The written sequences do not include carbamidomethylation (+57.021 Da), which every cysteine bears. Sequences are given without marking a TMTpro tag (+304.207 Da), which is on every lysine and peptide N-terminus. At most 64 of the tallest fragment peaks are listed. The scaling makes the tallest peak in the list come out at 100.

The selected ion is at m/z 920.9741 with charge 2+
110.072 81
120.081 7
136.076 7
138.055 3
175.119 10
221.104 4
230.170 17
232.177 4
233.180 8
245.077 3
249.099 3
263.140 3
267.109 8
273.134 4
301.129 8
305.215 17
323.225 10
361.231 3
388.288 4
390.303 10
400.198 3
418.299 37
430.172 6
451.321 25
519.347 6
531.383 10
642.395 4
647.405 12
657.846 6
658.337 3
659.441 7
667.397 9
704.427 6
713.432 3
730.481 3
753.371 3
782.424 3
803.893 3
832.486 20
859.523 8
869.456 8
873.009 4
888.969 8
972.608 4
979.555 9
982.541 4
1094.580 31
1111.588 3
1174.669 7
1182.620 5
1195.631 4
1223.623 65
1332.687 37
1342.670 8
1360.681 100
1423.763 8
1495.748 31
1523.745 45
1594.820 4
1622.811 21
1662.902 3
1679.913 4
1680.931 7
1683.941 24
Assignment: ITQGQFDEHYVLS [almost certain]
Monoisotopic mass: 1839.9328 Da
Mass error: +0.5 ppm
Intensity explained: 72%
From protein: Creatine kinase S-type, mitochondrial (CKMT2, A0A9F2N2V7)
Organism: Python bivittatus
Measured neutral mass: 1839.934 Da
Residues whose order the peaks leave open: L12-S13
Fragment ions:
1360.681,b9
110.072,Imm-H
1223.623,b8
1523.745,b10
1332.687,a9
418.299,b1
1094.580,b7
1495.748,a10
1622.811,b11
832.486,b5
305.215,cleaved tag
647.405,b3
390.303,a1
979.555,b6
301.129,internal-HY
267.109,internal-EH
1342.670,b9-H2O
120.081,Imm-F
136.076,Imm-Y
519.347,b2
704.427,b4
430.172,internal-EHY
273.134,internal-HY-CO
1594.820,a11
1195.631,a8
400.198,internal-HYV
249.099,internal-EH-H2O
753.371,b10-H2O 2+
263.140,internal-YV
245.077,internal-DE

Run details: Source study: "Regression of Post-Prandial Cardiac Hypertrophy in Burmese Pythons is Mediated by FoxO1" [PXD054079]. The biological material was derived from Python bivittatus. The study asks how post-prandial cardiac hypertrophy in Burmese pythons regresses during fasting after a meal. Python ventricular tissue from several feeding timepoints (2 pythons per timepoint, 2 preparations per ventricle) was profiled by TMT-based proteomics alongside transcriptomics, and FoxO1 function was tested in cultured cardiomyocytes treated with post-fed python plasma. Recorded for this sample: material: heart ventricle tissue; mixed: pooled feeding timepoints (TMT multiplex). The protease here was trypsin. The instrument in this experiment was Q Exactive HF-X. Fragment peaks have been charge-reduced to 1+ wherever their charge could be determined.